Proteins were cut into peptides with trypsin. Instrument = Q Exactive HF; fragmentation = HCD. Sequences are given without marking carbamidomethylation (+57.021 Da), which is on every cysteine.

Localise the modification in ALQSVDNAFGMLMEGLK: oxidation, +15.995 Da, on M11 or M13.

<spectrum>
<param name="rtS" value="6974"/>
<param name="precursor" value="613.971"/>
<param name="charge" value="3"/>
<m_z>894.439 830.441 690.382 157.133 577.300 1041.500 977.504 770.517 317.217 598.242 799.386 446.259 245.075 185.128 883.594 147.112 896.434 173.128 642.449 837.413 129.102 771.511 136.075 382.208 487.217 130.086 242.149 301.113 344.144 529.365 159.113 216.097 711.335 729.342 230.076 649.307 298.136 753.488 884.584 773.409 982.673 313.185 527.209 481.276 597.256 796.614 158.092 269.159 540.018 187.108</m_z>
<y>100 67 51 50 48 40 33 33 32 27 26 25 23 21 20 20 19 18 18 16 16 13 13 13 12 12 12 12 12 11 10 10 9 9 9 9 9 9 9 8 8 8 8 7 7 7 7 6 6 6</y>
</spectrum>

The site is M11: ALQSVDNAFGM[+15.9949]LMEGLK. Take y5 at 577.300 and y6 at 690.382: this evidence fits M11 and not M13.

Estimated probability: 99%
Fragment assignments: y1 = 147.112; y3 = 317.217; y3²⁺ = 159.113; y4 = 446.259; y5 = 577.300; y6 = 690.382; y7 = 837.413; y8 = 894.439; y9 = 1041.500; b2 = 185.128; b3 = 313.185; b8 = 799.386; y1-H2O = 129.102; y1-NH3 = 130.086; y8-CH4SO = 830.441; y9-CH4SO = 977.504; b4-H2O = 382.208; b5-H2O = 481.276; a2 = 157.133; internal-SV = 187.108; internal-QS = 216.097; internal-DN = 230.076; internal-LQ = 242.149; internal-DNA = 301.113